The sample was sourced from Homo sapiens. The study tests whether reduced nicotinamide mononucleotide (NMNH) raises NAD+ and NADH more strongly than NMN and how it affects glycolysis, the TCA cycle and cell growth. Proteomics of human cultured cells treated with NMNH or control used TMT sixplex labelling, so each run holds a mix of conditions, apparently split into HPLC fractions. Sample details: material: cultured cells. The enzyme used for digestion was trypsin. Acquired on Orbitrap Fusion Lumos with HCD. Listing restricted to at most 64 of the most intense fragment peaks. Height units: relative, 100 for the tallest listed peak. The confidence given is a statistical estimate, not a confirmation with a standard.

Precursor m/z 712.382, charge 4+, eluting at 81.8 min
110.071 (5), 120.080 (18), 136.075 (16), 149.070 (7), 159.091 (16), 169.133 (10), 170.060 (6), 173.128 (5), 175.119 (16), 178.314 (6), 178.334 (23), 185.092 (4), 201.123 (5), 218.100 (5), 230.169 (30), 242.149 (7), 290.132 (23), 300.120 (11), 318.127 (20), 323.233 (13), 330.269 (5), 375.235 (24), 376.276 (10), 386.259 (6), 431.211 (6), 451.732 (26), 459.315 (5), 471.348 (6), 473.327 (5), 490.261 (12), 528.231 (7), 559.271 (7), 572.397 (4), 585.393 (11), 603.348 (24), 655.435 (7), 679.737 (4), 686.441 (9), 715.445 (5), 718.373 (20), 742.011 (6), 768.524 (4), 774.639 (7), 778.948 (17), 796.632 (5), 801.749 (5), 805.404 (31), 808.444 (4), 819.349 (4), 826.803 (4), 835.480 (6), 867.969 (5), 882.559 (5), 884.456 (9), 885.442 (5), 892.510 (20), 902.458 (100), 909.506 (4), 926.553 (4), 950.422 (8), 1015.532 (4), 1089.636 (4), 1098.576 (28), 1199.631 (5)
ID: WMIQYNNLNLK[TMT6plex]TPVPSDIDISR, almost certain
Theoretical neutral mass: 2845.4999 Da; Share of listed intensity explained: 74%; Backbone bonds with an ion: 16 of 21; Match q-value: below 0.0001; From protein: C-1-tetrahydrofolate synthase, cytoplasmic (MTHFD1, P11586); Species: Homo sapiens; Precursor neutral mass: 2845.499 Da
Interpreted peaks: y8 at 902.458; y7 at 805.404; intact tag at 230.169; y10 at 1098.576; y8^2 at 451.732; y3 at 375.235; y5 at 603.348; a2 at 290.132; b2 at 318.127; y14^2 at 892.510; y6 at 718.373; y12^2 at 778.948; immonium Y at 136.075; y1 at 175.119; immonium W at 159.091; y4 at 490.261; internal NLK[TMT6plex] at 585.393; b2-H2O at 300.120; internal NLK[TMT6plex]T at 686.441; y8-H2O at 884.456; b7 at 950.422; internal K[TMT6plex]TPV at 655.435; internal PSDID at 528.231; internal IQ at 242.149; b4 at 559.271; internal LK[TMT6plex] at 471.348; b3 at 431.211; y13^2 at 835.480; y11 at 1199.631; internal K[TMT6plex]T at 459.315; internal IS-CO at 173.128; y8-NH3 at 885.442; internal IS at 201.123; b6-NH3 at 819.349; internal PS at 185.092; internal LK[TMT6plex]T at 572.397